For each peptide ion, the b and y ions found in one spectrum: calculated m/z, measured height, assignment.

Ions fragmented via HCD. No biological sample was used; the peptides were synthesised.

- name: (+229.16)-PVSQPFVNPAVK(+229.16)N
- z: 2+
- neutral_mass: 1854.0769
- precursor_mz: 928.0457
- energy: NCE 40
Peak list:
[426.291, 70] = b2
[490.319, 52] = y2
[513.323, 78] = b3
[589.387, 17] = y3
[641.382, 100] = b4
[757.477, 64] = y5
[871.520, 23] = y6
[885.503, 43] = b6
[984.572, 27] = b7
[1098.615, 35] = b8
[1214.709, 28] = y9
[1365.773, 14] = b11

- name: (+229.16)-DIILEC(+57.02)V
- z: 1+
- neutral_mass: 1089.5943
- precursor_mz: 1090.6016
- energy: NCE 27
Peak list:
[278.117, 4] = y2
[345.197, 21] = b1
[407.159, 2] = y3
[458.281, 49] = b2
[520.244, 2] = y4
[571.365, 95] = b3
[684.449, 79] = b4
[746.412, 1] = y6
[813.492, 100] = b5
[973.523, 35] = b6

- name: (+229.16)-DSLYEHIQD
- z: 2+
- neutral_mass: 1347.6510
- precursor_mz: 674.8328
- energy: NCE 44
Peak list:
[134.045, 9] = y1
[262.103, 7] = y2
[345.197, 32] = b1
[432.229, 59] = b2
[487.743, 19] = b6++
[512.246, 1] = y4
[545.313, 100] = b3
[708.377, 71] = b4
[837.419, 75] = b5
[974.478, 2] = b6

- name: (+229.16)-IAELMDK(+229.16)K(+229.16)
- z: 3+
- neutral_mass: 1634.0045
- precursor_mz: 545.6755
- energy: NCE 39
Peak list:
[343.254, 41] = b1
[367.270, 100] = y2++
[376.276, 22] = y1
[414.291, 17] = b2
[424.784, 7] = y3++
[490.304, 10] = y4++
[543.334, 31] = b3
[546.846, 23] = y5++
[611.367, 15] = y6++
[630.375, 7] = b7++
[646.886, 63] = y7++
[656.418, 12] = b4
[733.534, 5] = y2
[787.459, 4] = b5
[848.561, 4] = y3
[902.485, 27] = b6
[979.601, 4] = y4
[1092.685, 1] = y5
[1292.765, 1] = y7

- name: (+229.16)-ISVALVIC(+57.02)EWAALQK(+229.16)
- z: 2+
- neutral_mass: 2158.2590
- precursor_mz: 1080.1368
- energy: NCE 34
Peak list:
[343.254, 40] = b1
[376.276, 51] = y1
[430.286, 45] = b2
[504.334, 45] = y2
[529.355, 46] = b3
[600.392, 90] = b4
[617.418, 39] = y3
[688.456, 44] = y4
[713.476, 100] = b5
[759.493, 33] = y5
[812.544, 90] = b6
[925.628, 42] = b7
[945.572, 30] = y6
[1074.615, 16] = y7
[1085.659, 13] = b8
[1214.702, 28] = b9
[1234.645, 47] = y8
[1347.729, 47] = y9
[1400.781, 11] = b10
[1446.798, 28] = y10
[1471.818, 15] = b11
[1542.855, 14] = b12
[1559.882, 16] = y11
[1630.919, 18] = y12
[1655.939, 6] = b13
[1729.987, 3] = y13
[1783.998, 2] = b14
[1817.019, 13] = y14

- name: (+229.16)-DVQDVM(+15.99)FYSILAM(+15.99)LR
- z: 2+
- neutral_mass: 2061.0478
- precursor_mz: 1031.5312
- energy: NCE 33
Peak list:
[175.119, 25] = y1
[288.203, 8] = y2
[345.197, 58] = b1
[435.238, 4] = y3
[444.266, 35] = b2
[506.276, 6] = y4
[572.324, 30] = b3
[619.360, 5] = y5
[687.351, 100] = b4
[688.359, 17] = y11++
[786.419, 34] = b5
[819.476, 6] = y7
[933.455, 11] = b6
[982.539, 6] = y8
[1080.523, 6] = b7
[1129.607, 5] = y9
[1243.587, 4] = b8
[1276.643, 3] = y10
[1330.619, 6] = b9
[1375.711, 3] = y11
[1443.703, 2] = b10
[1556.787, 2] = b11
[1618.797, 2] = y13

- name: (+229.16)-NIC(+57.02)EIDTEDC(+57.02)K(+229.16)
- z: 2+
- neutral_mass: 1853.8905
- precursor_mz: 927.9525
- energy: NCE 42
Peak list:
[344.213, 100] = b1
[376.276, 20] = y1
[457.297, 29] = b2
[536.306, 41] = y2
[617.328, 24] = b3
[651.333, 10] = y3
[746.370, 28] = b4
[780.376, 6] = y4
[859.455, 4] = b5
[881.424, 11] = y5
[974.481, 12] = b6
[996.451, 4] = y6
[1109.535, 3] = y7

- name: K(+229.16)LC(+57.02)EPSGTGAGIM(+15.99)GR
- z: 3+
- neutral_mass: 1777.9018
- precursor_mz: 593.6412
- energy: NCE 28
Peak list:
[175.119, 2] = y1
[232.140, 5] = y2
[236.178, 2] = b2++
[310.663, 2] = y6++
[316.194, 17] = b3++
[379.176, 7] = y3
[380.715, 7] = b4++
[389.697, 2] = y8++
[429.241, 4] = b5++
[471.349, 57] = b2
[472.757, 4] = b6++
[492.260, 9] = y4
[510.251, 100] = y11++
[549.281, 25] = y5
[551.792, 13] = b8++
[574.772, 4] = y12++
[580.303, 5] = b9++
[615.821, 6] = b10++
[620.318, 10] = y6
[631.380, 23] = b3
[677.340, 30] = y7
[760.422, 84] = b4
[778.388, 11] = y8
[835.409, 15] = y9
[922.441, 11] = y10
[944.507, 3] = b6
[1019.494, 33] = y11
[1148.536, 2] = y12

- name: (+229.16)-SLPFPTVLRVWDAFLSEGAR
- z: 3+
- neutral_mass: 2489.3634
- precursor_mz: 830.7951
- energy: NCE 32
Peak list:
[175.119, 22] = y1
[303.178, 25] = y3
[317.202, 25] = b1
[430.286, 45] = b2
[519.252, 4] = y5
[620.884, 17] = b9++
[632.336, 3] = y6
[670.419, 2] = b10++
[674.407, 17] = b4
[703.862, 2] = y12++
[763.458, 4] = b11++
[820.972, 100] = b12++
[850.442, 70] = y8
[856.490, 11] = b13++
[872.508, 7] = b6
[908.989, 8] = y16++
[930.024, 9] = b14++
[965.469, 8] = y9
[971.576, 6] = b7
[986.567, 8] = b15++
[1030.083, 5] = b16++
[1031.049, 36] = y18++
[1084.660, 4] = b8
[1087.591, 6] = y19++
[1094.604, 9] = b17++
[1123.115, 4] = b18++
[1151.548, 7] = y10
[1158.633, 5] = b19++
[1250.616, 7] = y11

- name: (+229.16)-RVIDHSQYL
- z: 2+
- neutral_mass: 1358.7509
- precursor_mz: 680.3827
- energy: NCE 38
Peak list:
[132.102, 7] = y1
[295.165, 15] = y2
[357.229, 87] = b4++
[386.271, 11] = b1
[423.224, 3] = y3
[425.758, 36] = b5++
[469.274, 48] = b6++
[485.340, 3] = b2
[533.304, 100] = b7++
[598.424, 5] = b3
[614.835, 32] = b8++
[647.315, 12] = y5
[713.451, 86] = b4
[762.342, 3] = y6
[850.510, 9] = b5
[937.542, 9] = b6
[1065.600, 7] = b7

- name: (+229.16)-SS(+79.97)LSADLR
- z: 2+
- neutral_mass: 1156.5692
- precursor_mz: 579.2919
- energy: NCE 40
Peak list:
[175.119, 27] = y1
[288.203, 100] = y2
[317.202, 6] = b1
[484.201, 1] = b2

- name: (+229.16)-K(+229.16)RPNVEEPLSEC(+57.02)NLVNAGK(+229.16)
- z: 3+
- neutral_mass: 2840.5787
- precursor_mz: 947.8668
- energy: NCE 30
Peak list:
[372.268, 12] = b2++
[376.276, 17] = y1
[433.297, 45] = y2
[504.334, 41] = y3
[591.872, 33] = b6++
[618.377, 100] = y4
[656.393, 65] = b7++
[704.919, 12] = b8++
[717.446, 59] = y5
[761.461, 16] = b9++
[765.911, 6] = y12++
[804.977, 16] = b10++
[830.530, 15] = y6
[869.499, 36] = b11++
[944.573, 11] = y7
[1006.535, 61] = b13++
[1063.077, 42] = b14++
[1104.603, 25] = y8
[1112.612, 38] = b15++
[1169.633, 17] = b16++
[1205.152, 8] = b17++
[1233.646, 18] = y9
[1311.779, 13] = b7
[1320.678, 15] = y10
[1530.815, 10] = y12

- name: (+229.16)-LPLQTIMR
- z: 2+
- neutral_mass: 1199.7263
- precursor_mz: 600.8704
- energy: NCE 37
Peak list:
[175.119, 24] = y1
[306.159, 3] = y2
[343.254, 51] = b1
[419.243, 3] = y3
[429.747, 3] = y7++
[440.307, 2] = b2
[520.291, 3] = y4
[553.391, 9] = b3
[648.350, 5] = y5
[681.450, 9] = b4
[761.434, 4] = y6
[782.497, 19] = b5
[858.487, 100] = y7
[895.581, 8] = b6
[1026.622, 6] = b7

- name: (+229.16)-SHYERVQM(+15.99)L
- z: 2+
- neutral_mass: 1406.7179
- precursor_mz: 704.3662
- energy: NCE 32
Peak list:
[279.137, 26] = y2
[317.202, 100] = b1
[407.196, 14] = y3
[451.738, 57] = b5++
[454.261, 59] = b2
[501.272, 39] = b6++
[546.269, 10] = y8++
[565.301, 71] = b7++
[617.324, 22] = b3
[638.819, 55] = b8++
[662.365, 21] = y5
[746.367, 46] = b4
[791.408, 8] = y6
[954.471, 24] = y7
[1001.537, 9] = b6
[1091.530, 26] = y8
[1129.595, 7] = b7